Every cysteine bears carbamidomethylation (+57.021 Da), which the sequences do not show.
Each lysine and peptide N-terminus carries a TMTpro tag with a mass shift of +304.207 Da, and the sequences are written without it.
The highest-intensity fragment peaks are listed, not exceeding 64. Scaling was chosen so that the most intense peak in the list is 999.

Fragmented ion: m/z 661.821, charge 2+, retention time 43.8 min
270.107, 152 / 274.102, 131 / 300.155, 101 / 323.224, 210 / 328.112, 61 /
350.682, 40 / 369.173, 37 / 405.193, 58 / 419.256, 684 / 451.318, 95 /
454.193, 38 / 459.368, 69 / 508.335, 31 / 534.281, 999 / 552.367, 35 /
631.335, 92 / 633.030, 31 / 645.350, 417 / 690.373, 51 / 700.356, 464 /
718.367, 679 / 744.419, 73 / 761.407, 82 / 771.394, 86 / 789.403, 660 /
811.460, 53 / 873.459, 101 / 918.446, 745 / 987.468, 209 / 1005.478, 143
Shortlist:
1. NDPSAESEGL, probability 0.99
Mods: only the fixed ones; Molecular formula: C48[13C]7H88N12[15N]2O23; Calculated monoisotopic mass: 1321.6322 Da; Explained intensity: 78%; Bonds covered: 7 of 9; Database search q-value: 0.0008; Taxon: Homo sapiens; Neutral mass: 1321.627 Da; Stretches of unproven order: E8-L10
What each peak is:
mz,ion
534.281,b2+
918.446,b6+
419.256,b1+
718.367,b4+
789.403,b5+
700.356,b4-H2O+
987.468,b7-H2O+
1005.478,b7+
274.102,internal SEG
300.155,y3-H2O+
631.335,b3+
771.394,b5-H2O+
761.407,a5+
405.193,y4+
690.373,a4+

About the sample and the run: Taxon: Homo sapiens. Proteins were subjected to digestion with trypsin. Data were collected on Q Exactive.